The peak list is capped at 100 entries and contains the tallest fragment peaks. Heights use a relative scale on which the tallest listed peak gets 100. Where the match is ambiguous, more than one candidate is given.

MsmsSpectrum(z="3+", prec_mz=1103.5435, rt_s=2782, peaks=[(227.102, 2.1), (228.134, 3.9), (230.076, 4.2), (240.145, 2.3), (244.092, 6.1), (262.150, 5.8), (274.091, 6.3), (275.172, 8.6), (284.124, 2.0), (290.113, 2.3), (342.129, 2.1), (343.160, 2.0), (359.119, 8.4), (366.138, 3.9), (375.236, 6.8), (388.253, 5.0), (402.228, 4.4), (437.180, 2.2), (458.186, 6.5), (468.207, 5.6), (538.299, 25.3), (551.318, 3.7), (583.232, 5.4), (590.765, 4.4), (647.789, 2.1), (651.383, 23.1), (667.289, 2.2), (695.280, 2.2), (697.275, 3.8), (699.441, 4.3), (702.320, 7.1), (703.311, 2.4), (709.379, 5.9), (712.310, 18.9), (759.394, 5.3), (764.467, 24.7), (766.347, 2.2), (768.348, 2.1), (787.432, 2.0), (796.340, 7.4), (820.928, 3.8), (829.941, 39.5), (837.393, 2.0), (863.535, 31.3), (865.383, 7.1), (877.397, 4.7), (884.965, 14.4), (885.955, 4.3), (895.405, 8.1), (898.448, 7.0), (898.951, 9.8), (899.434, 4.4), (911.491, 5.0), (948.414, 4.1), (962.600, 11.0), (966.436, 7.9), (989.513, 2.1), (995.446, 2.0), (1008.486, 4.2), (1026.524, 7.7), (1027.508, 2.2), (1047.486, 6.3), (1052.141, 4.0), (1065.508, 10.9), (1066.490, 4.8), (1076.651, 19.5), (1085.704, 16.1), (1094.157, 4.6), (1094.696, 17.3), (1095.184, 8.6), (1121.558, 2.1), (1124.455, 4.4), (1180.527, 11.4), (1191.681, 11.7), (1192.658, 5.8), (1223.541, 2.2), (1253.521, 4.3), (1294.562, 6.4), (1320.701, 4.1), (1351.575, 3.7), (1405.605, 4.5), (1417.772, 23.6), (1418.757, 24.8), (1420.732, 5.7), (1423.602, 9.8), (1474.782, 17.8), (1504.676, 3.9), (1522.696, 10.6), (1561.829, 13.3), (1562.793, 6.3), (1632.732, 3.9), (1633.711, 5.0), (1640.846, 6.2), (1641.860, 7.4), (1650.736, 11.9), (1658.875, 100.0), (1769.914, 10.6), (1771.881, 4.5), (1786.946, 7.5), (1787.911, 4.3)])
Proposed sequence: AVEGKGC(cam)YTVDNEVQPSGPEDNVVIIYLSR (very strong, 99%)
Theoretical neutral mass: 3307.6031 Da
Precursor error: +1.7 ppm
From protein: Immunoglobulin superfamily containing leucine-rich repeat protein (ISLR, O14498)
Protein's organism: Homo sapiens
Neutral mass: 3307.609 Da
Fragment matches: {"int(PE)": 227.102, "int(VQ)": 228.134, "int(DN)": 230.076, "int(NE)": 244.092, "y(2)+": 262.150, "int(GPE)": 284.124, "int(PED)": 342.129, "int(NEV)": 343.160, "int(DNE)": 359.119, "y(3)+": 375.236, "int(VDNE)": 458.186, "int(PSGPE)": 468.207, "y(4)+": 538.299, "int(PSGPED)": 583.232, "b(11)++": 590.765, "b(12)++": 647.789, "y(5)+": 651.383, "b(7)+": 702.320, "b(13)-H2O++": 703.311, "y(12)++": 709.379, "b(13)++": 712.310, "y(6)+": 764.467, "y(15)-H2O++": 820.928, "y(15)++": 829.941, "a(8)+": 837.393, "y(7)+": 863.535, "b(8)+": 865.383, "y(16)-H2O++": 884.965, "b(9)-H2O+": 948.414, "y(8)+": 962.600, "b(9)+": 966.436, "b(10)-H2O+": 1047.486, "b(10)+": 1065.508, "y(9)+": 1076.651, "b(11)+": 1180.527, "y(10)+": 1191.681, "b(23)++": 1223.541, "b(12)+": 1294.562, "y(11)+": 1320.701, "b(13)-H2O+": 1405.605, "y(12)+": 1417.772, "b(13)+": 1423.602, "y(13)+": 1474.782, "b(14)-H2O+": 1504.676, "b(14)+": 1522.696, "y(14)+": 1561.829, "b(15)-H2O+": 1632.732, "b(15)-NH3+": 1633.711, "y(15)-H2O+": 1640.846, "y(15)-NH3+": 1641.860, "b(15)+": 1650.736, "y(15)+": 1658.875, "y(16)-NH3+": 1769.914, "y(16)+": 1786.946}

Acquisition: organism=Homo sapiens. Conditions of this sample: strain: primary adipose-derived stem cells; medium: StemPro E8 serum- and albumin-free medium; time: 24 h preconditioning; method: nanoUPLC C18 reversed phase, Q Exactive Plus, positive mode, label-free. enzyme=trypsin. Peptide fragmentation: HCD.